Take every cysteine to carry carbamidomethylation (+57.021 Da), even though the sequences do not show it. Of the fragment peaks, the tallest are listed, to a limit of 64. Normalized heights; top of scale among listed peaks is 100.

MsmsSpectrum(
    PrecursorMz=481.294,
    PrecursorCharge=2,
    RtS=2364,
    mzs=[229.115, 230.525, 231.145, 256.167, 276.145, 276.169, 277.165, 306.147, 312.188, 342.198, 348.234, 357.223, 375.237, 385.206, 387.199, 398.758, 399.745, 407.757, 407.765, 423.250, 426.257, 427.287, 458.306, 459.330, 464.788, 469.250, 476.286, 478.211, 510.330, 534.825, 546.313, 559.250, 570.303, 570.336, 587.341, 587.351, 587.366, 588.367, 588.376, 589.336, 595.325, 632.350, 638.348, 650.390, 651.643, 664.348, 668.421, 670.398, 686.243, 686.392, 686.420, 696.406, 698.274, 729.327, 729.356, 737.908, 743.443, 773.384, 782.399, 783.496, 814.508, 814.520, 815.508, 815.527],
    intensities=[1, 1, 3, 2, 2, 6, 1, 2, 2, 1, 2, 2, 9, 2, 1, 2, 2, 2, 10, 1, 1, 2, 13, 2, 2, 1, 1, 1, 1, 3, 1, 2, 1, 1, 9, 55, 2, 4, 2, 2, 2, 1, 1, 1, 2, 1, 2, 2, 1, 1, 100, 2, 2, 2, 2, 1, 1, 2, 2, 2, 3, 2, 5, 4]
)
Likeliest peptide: FKVELLGR (95%)
Mods: none | Theoretical neutral mass: 960.5757 Da | Cleavages seen: 4 of 7 | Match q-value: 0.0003 | Taxon: Candidatus Lokiarchaeum | Observed mass: 960.573 Da | Order not shown by the fragments: L5-R8
Peaks accounted for: {"y4": 458.31, "y5 +E": 587.35, "y6 +V": 686.42, "y7 +K": 814.52, "y7++": 407.77, "b2 +FK": 276.17, "b3 +V": 375.24, "y6-H2O": 668.42, "y7-H2O++": 398.76, "b3-H2O": 357.22}

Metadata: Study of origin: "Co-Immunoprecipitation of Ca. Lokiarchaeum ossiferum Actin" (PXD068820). organism=Candidatus Lokiarchaeum ossiferum. Sample details: material: formaldehyde-crosslinked cell lysate; treatment: anti-Lokiactin antibody pull-down; extract: immunoprecipitation, on-bead digest. Proteins were digested with trypsin. Spectra from timsTOF HT.